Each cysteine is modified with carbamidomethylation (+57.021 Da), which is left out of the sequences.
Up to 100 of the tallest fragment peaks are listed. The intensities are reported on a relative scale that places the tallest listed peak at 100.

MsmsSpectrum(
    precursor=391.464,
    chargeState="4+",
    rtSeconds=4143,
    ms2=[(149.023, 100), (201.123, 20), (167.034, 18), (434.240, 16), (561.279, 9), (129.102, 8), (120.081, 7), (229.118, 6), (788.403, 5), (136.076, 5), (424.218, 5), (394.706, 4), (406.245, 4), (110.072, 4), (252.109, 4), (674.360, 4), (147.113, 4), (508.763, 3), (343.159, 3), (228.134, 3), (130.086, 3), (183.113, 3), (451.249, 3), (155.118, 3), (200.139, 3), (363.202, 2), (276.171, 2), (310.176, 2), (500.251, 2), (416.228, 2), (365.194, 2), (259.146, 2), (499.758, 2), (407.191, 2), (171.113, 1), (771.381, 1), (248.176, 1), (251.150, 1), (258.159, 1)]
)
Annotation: 147.113 [y1], 310.176 [y2], 424.218 [y3], 561.279 [y4], 674.360 [y5], 788.403 [y6], 394.706 [y6^2], 451.249 [y7^2], 508.763 [y8^2], 276.171 [b2], 363.202 [b3], 434.240 [b4], 129.102 [y1-18], 130.086 [y1-17], 407.191 [y3-17], 771.381 [y6-17], 499.758 [y8-18^2], 500.251 [y8-17^2], 258.159 [b2-18], 259.146 [b2-17], 416.228 [b4-18], 248.176 [a2], 406.245 [a4], 343.159 [DLN internal], 365.194 [NIH internal], 110.072 [imm. H], 120.081 [imm. F], 136.076 [imm. Y]
Putative peptide: KFSALDLNIHNYK 99%
Theoretical neutral mass: 1561.8253 Da; Explained intensity: 40%; Backbone bonds with an ion: 11 of 12; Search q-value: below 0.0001; Organism: Nematostella vectensis; Precursor neutral mass: 1561.827 Da

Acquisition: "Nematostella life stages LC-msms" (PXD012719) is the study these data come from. Sample source (organism): Nematostella vectensis. Protein digestion was performed with trypsin. The measurements used Q Exactive as the mass spectrometer and HCD for fragmentation.